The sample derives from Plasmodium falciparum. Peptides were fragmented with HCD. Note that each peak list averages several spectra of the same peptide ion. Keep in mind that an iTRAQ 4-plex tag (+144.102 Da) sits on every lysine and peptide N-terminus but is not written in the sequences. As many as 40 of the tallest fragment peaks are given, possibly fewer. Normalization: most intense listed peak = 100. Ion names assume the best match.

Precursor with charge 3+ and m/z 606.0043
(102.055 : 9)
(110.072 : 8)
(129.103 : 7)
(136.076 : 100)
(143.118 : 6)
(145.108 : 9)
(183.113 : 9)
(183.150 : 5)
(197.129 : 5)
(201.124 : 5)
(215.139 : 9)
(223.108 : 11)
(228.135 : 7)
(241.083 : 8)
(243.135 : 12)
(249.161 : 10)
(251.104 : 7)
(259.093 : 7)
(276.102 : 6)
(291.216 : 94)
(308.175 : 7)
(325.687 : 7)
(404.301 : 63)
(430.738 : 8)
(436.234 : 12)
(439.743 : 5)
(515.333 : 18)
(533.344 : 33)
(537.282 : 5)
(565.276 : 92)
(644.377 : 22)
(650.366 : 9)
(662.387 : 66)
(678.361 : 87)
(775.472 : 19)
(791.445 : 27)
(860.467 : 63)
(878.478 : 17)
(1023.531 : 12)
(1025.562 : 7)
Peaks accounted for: 291.216 = y1+, 404.301 = y2+, 533.344 = y3+, 662.387 = y4+, 775.472 = y5+, 1025.562 = y7+, 308.175 = b1+, 436.234 = b2+, 565.276 = b3+, 678.361 = b4+, 791.445 = b5+, 878.478 = b6+, 515.333 = y3-H2O+, 644.377 = y4-H2O+, 860.467 = b6-H2O+, 1023.531 = b7-H2O+, 537.282 = a3+, 650.366 = a4+, 183.113 = int(IS-H2O), 201.124 = int(IS), 215.139 = int(EI-CO), 223.108 = int(SY-CO), 241.083 = int(EE-H2O), 243.135 = int(EI), 251.104 = int(SY), 259.093 = int(EE), 102.055 = imm. E, 136.076 = imm. Y, 145.108 = whole tag
Suggested sequence: YQEIISYIEEIK (0.99)
Elemental formula: C79[13C]6H134N16[15N]2O25; Explained intensity: 92%